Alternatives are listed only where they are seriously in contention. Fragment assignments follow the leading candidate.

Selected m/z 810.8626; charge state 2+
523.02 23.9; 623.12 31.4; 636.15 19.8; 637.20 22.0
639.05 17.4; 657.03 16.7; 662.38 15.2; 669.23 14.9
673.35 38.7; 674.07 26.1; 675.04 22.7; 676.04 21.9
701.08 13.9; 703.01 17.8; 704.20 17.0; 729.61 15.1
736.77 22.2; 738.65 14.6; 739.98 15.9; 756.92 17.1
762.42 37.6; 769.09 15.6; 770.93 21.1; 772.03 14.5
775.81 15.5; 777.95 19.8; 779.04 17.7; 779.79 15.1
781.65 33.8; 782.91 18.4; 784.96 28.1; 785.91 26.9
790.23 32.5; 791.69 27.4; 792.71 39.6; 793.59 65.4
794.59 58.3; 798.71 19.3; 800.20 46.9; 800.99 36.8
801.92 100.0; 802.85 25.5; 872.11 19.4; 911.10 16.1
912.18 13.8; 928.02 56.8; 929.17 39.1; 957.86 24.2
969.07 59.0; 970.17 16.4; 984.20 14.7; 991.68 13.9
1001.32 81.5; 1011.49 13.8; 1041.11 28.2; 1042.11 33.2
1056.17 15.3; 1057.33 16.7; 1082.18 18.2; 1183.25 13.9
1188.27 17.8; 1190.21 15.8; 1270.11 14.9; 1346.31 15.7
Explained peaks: y5 523.02 | y6 +N 637.20 | y7 +Y 800.20 | y8 +Q 928.02 | y9 +L 1041.11 | y10 +F 1188.27 | b8 984.20 | b11 +NGD 1270.11 | y8-NH3 911.10 | precursor-H2O++ 801.92 | y8 iso1 929.17
Top hit: TN[+0.9840]TDFLQYNGDGFK [85%]; or TNTDFLQ[+0.9840]YNGDGFK [5%]
The peaks do not settle the modification site.
Modified residues: deamidation on N2 | Chemical formula: C72H101N17O26 | Monoisotopic mass: 1619.7104 Da | Precursor error: +0.2 ppm | Share of listed intensity explained: 23% | Neutral mass: 1619.711 Da | Order not shown by the fragments: T1-D4, G10-D11, G12-K14

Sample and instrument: The digestion used trypsin. Fragment ions were generated by CID. Fragments were measured at unit resolution, so match them within 0.5 m/z.